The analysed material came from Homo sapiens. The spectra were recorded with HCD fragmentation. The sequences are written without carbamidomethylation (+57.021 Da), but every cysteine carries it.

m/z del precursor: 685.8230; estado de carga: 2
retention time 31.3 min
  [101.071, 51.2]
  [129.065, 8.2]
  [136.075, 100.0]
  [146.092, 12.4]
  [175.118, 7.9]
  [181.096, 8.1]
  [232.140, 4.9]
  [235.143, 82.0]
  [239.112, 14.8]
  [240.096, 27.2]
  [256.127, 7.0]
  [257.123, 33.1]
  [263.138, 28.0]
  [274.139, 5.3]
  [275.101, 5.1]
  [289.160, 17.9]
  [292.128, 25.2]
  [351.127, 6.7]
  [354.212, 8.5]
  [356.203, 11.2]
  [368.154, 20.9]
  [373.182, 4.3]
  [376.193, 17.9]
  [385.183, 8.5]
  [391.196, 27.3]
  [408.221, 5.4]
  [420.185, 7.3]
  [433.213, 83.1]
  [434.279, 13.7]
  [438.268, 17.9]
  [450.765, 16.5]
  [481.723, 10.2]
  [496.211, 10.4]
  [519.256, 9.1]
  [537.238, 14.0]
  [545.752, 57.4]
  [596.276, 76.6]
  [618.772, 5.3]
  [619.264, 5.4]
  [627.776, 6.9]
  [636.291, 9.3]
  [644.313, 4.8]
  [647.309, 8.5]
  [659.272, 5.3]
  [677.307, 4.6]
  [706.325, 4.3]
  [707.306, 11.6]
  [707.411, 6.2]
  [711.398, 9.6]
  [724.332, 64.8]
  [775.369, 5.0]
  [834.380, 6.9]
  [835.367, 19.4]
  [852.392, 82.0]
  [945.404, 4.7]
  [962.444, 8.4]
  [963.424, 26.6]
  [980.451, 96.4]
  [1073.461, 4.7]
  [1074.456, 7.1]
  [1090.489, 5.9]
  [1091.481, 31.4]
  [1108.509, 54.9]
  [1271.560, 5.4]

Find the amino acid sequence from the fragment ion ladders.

The 2+ precursor at m/z 685.8230 corresponds to a neutral mass of 1369.631 Da.

y series, reading in from the C-terminus, initial value water plus a proton (19.018):
y1 175.118: +156.100 = R
y2 232.140: +57.022 = G
y3 289.160: +57.020 = G
y4 376.193: +87.033 = S
y5 433.213: +57.020 = G
y6 596.276: +163.063 = Y
y7 724.332: +128.056 = Q
y8 852.392: +128.060 = Q
y9 980.451: +128.059 = Q
y10 1108.509: +128.058 = Q
y11 1271.560: +163.051 = Y
From the last y ion to the intact peptide (MH+): 99.08 = V

b series, read from the N-terminus, starting from a proton (1.007):
b2 263.138: +262.131 = a mass that would fit V + Y
b3 391.196: +128.058 = Q
b4 519.256: +128.060 = Q
b5 647.309: +128.053 = Q
b6 775.369: +128.060 = Q

So the match is VYQQQQYGSGGR, and its mass works out to 1369.637 Da.

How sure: firm
What each peak is:
- imm(Q), 101.07
- imm(Y), 136.08
- y1, 175.12
- y2, 232.14
- a2, 235.14
- QQ internal, 257.12
- b2, 263.14
- y3, 289.16
- YQ internal, 292.13
- b3-H2O, 373.18
- y4, 376.19
- QQQ internal, 385.18
- b3, 391.20
- YQQ internal, 420.19
- y5, 433.21
- y9-H2O++, 481.72
- b4, 519.26
- y10-H2O++, 545.75
- y6, 596.28
- y11-NH3++, 627.78
- y11++, 636.29
- b5, 647.31
- precursor-NH3++, 677.31
- y7-H2O, 706.33
- y7-NH3, 707.31
- y7, 724.33
- b6, 775.37
- y8-H2O, 834.38
- y8-NH3, 835.37
- y8, 852.39
- y9-H2O, 962.44
- y9-NH3, 963.42
- y9, 980.45
- y10-H2O, 1090.49
- y10-NH3, 1091.48
- y10, 1108.51
- y11, 1271.56